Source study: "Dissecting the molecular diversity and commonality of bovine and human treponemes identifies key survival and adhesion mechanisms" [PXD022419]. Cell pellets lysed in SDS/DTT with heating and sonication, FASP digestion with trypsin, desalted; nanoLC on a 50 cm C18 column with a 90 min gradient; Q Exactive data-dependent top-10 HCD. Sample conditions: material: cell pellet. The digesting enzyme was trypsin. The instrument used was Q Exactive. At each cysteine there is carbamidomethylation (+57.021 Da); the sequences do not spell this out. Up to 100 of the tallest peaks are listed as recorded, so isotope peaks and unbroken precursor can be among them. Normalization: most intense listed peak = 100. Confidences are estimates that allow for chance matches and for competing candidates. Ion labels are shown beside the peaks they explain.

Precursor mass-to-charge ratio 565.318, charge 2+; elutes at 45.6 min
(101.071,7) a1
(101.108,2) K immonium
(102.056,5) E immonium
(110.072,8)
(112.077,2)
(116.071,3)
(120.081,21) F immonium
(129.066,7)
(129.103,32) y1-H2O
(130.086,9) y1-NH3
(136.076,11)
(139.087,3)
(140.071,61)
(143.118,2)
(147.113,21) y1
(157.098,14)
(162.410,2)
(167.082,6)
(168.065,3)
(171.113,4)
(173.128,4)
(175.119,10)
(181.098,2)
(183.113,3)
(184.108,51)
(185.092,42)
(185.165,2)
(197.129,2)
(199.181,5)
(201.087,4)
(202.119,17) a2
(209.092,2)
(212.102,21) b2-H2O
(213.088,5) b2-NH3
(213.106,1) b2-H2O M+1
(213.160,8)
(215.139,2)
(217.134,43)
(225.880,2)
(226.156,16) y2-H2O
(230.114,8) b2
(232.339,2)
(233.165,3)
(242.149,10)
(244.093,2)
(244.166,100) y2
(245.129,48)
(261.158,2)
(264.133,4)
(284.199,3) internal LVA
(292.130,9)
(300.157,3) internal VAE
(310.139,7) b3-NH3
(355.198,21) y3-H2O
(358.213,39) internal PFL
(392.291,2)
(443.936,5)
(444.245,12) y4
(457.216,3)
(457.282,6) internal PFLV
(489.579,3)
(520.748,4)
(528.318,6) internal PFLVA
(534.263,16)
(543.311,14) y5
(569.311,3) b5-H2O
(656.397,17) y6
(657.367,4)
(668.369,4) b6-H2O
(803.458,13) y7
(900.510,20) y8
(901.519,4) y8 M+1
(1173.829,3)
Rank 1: QTPFLVAEPK 0.99
Theoretical neutral mass: 1128.6179 Da
Matched intensity: 51%
From protein: MinD/ParA family protein (FUT82_15805, A0A0B7GXB9)
Stretches of unproven order: Q1-T2, A7-E8